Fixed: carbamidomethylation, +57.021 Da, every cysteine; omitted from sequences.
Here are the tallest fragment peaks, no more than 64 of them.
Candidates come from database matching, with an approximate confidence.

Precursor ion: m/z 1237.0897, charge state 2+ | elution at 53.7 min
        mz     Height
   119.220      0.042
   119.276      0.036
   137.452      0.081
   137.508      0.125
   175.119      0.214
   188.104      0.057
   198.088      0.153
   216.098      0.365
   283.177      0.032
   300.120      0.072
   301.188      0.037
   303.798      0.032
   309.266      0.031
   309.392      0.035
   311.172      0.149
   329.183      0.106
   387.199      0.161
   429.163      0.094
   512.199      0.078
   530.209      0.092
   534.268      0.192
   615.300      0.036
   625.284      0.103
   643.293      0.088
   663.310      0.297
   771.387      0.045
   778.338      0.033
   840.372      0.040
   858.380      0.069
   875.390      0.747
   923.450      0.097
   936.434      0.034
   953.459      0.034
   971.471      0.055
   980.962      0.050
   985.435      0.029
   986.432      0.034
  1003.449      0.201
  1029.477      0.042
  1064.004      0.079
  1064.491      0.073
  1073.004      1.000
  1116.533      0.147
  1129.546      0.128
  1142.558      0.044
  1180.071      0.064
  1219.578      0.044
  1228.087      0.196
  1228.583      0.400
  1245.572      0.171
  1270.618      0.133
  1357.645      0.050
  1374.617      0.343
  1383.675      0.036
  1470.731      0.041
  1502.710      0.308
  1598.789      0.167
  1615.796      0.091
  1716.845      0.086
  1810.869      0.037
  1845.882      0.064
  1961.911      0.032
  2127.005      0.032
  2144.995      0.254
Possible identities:
1. NTLPSDETIKQ(+0.98)ELQPDEFPDR (0.99)
Formula: C106H165N27O41; Monoisotopic mass: 2472.1656 Da; Precursor error: -0.3 ppm; Share of listed intensity explained: 87%; Bonds covered: 18 of 20; Neutral mass: 2472.165 Da
Identified fragments: y1 (175.119) | a2 (188.104) | b2-H2O (198.088) | b2 (216.098) | internal PSD (300.120) | a3 (301.188) | b3-H2O (311.172) | b3 (329.183) | y3 (387.199) | internal PSDE (429.163) | internal PSDET (530.209) | y4 (534.268) | internal PSDETI (643.293) | y5 (663.310) | y6 (778.338) | b8-H2O (840.372) | b8 (858.380) | y7 (875.390) | y15²⁺ (923.450) | b9-H2O (953.459) | b9 (971.471) | y16²⁺ (980.962) | y8-H2O (985.435) | y8-NH3 (986.432) | y8 (1003.449) | y18-H2O²⁺ (1064.004) | y18-NH3²⁺ (1064.491) | y18²⁺ (1073.004) | y9 (1116.533) | y19²⁺ (1129.546) | y20²⁺ (1180.071) | parent-H2O²⁺ (1228.087) | parent-H2O²⁺ iso1 (1228.583) | y10 (1245.572) | b12 (1357.645) | y11 (1374.617) | b13 (1470.731) | y12 (1502.710) | b14 (1598.789) | y13 (1615.796) | y14 (1716.845) | b16 (1810.869) | y15 (1845.882) | y18-H2O (2127.005) | y18 (2144.995)

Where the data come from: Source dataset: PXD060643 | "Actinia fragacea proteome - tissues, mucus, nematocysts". This one is from Actinia fragacea. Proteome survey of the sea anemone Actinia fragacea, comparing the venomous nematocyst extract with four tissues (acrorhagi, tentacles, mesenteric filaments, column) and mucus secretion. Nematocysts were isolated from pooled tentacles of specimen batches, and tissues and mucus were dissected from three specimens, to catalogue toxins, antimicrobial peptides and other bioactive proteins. Recorded for this sample: extract: SDT buffer protein extract, trypsin digest. Protease for the digest: trypsin. Instrument = Q Exactive HF; fragmentation = HCD.